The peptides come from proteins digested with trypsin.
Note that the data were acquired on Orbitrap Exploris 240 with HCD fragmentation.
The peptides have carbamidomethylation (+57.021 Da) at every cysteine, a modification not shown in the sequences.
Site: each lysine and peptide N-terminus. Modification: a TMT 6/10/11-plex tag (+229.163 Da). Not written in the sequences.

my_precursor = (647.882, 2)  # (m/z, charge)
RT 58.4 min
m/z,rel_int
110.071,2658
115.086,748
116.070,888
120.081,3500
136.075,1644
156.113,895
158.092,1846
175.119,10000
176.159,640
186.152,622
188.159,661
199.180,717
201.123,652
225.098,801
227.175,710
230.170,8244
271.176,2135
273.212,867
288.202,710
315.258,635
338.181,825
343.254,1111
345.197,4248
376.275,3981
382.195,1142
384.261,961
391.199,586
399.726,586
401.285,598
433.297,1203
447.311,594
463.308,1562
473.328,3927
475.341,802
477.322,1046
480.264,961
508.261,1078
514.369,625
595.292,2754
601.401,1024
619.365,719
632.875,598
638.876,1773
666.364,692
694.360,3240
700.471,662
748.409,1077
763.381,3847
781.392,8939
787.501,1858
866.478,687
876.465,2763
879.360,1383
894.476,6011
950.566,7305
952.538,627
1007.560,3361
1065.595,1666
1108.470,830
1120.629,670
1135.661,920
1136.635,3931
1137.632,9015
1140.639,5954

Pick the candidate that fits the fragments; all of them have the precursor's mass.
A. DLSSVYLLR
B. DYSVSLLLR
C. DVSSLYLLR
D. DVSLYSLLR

Option B, DYSVSLLLR. Tally of matched b and y ions: 8 for A, 15 for B, 8 for C and 8 for D.

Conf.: near certain
Marked peaks: 136.075 [Imm-Y]; 158.092 [y_1-NH3+]; 175.119 [y_1+]; 199.180 [internal LL-CO]; 201.123 [internal SL]; 227.175 [internal LL]; 230.170 [tag ion]; 271.176 [y_2-NH3+]; 288.202 [y_2+]; 345.197 [b_1+]; 384.261 [y_3-NH3+]; 401.285 [y_3+]; 480.264 [a_2+]; 508.261 [b_2+]; 514.369 [y_4+]; 595.292 [b_3+]; 601.401 [y_5+]; 638.876 [parent-H2O++]; 666.364 [a_4+]; 694.360 [b_4+]; 700.471 [y_6+]; 763.381 [b_5-H2O+]; 781.392 [b_5+]; 787.501 [y_7+]; 866.478 [a_6+]; 876.465 [b_6-H2O+]; 894.476 [b_6+]; 950.566 [y_8+]; 1007.560 [b_7+]